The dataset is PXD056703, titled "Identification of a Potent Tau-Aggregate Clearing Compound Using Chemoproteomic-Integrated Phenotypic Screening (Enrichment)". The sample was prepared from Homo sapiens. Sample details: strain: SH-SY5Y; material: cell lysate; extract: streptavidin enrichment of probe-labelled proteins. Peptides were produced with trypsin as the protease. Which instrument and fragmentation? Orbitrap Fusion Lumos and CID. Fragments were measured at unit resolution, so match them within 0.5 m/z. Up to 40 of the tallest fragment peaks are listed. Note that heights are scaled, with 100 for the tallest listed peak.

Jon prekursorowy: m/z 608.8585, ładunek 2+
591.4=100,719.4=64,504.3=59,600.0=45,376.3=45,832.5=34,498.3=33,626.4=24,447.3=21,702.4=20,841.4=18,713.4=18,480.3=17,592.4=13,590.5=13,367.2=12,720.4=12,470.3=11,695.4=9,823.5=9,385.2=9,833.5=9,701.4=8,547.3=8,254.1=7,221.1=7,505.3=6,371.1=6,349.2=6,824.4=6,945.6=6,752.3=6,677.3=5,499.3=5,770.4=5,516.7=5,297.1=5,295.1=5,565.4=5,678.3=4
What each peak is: 254.1 b3-H2O, 367.2 b4-H2O, 376.3 y1, 385.2 b4, 447.3 y2, 470.3 a5, 480.3 b5-H2O, 498.3 b5, 499.3 b5 M+1, 504.3 y3, 505.3 y3 M+1, 516.7 y8(2+), 565.4 y9(2+), 591.4 y4, 592.4 y4 M+1, 600.0 precursor-H2O(2+), 626.4 b6, 695.4 b7-H2O, 701.4 y5-H2O, 702.4 y5-NH3, 713.4 b7, 719.4 y5, 720.4 y5 M+1, 752.3 b8-H2O, 770.4 b8, 823.5 b9-H2O, 832.5 y6, 833.5 y6 M+1, 841.4 b9, 945.6 y7
Putative peptide: SPSLLQSGAK(tmt)
Chance of being right: 99%
Also possible: nothing close
Modified residues: a TMT 6/10/11-plex tag on K10; Chemical formula: C50[13C]4H94N13[15N]O17; Cleavages seen: 9 of 9; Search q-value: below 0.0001; Protein match: Myb-binding protein 1A (MYBBP1A, Q9BQG0); Species: Homo sapiens; Precursor neutral mass: 1215.702 Da; Stretches of unproven order: none